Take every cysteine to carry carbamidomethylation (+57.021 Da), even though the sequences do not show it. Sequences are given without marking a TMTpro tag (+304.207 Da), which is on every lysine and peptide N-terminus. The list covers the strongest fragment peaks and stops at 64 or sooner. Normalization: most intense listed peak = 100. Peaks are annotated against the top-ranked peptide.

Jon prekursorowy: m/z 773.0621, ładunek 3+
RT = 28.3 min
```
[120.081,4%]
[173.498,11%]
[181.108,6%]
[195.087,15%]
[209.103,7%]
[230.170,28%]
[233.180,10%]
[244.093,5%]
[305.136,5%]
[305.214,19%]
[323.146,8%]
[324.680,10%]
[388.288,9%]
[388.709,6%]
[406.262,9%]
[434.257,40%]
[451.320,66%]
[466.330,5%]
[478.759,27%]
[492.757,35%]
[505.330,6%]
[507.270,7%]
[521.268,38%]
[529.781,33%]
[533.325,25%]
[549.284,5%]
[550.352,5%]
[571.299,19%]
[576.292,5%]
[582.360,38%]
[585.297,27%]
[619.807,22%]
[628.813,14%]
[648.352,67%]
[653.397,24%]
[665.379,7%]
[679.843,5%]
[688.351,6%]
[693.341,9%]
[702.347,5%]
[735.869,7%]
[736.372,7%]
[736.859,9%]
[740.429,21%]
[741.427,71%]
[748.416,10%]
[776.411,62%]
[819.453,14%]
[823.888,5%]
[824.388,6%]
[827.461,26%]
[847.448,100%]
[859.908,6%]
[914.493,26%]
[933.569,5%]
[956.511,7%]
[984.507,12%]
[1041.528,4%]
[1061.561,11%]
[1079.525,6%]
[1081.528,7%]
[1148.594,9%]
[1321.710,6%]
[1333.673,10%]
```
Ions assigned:
* 451.320 = y(1)
* 582.360 = y(2)
* 653.397 = y(3)
* 740.429 = y(4)
* 827.461 = y(5)
* 914.493 = y(6)
* 1061.561 = y(7)
* 1148.594 = y(8)
* 1333.673 = y(10)
* 735.869 = y(11)(2+)
* 434.257 = b(1)
* 533.325 = b(2)
* 648.352 = b(3)
* 776.411 = b(4)
* 847.448 = b(5)
* 984.507 = b(6)
* 492.757 = b(6)(2+)
* 1041.528 = b(7)
* 521.268 = b(7)(2+)
* 585.297 = b(8)(2+)
* 628.813 = b(9)(2+)
* 702.347 = b(10)(2+)
* 576.292 = b(8)-H2O(2+)
* 619.807 = b(9)-H2O(2+)
* 693.341 = b(10)-H2O(2+)
* 736.859 = b(11)-H2O(2+)
* 823.888 = b(13)-H2O(2+)
* 824.388 = b(13)-NH3(2+)
* 859.908 = b(14)-NH3(2+)
* 406.262 = a(1)
* 505.330 = a(2)
* 748.416 = a(4)
* 819.453 = a(5)
* 956.511 = a(6)
* 181.108 = AH-CO internal
* 195.087 = HG internal
* 209.103 = AH internal
* 244.093 = DQ internal
* 323.146 = HGQ internal
* 120.081 = imm. F
* 305.214 = whole tag
* 736.372 = y(11)(2+) iso1
Peptide: EVDQAHGQSFSSSAMK
Assignment confidence: 99%
Formula: C86[13C]14H159N23[15N]4O33S; Matched intensity: 74%; Backbone bonds with an ion: 15 of 15; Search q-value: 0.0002; Measured neutral mass: 2316.164 Da

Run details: Sample: Rattus norvegicus. Conditions of this sample: material: whole brain. enzyme=trypsin. MS2 spectra: HCD, acquired on Orbitrap Fusion.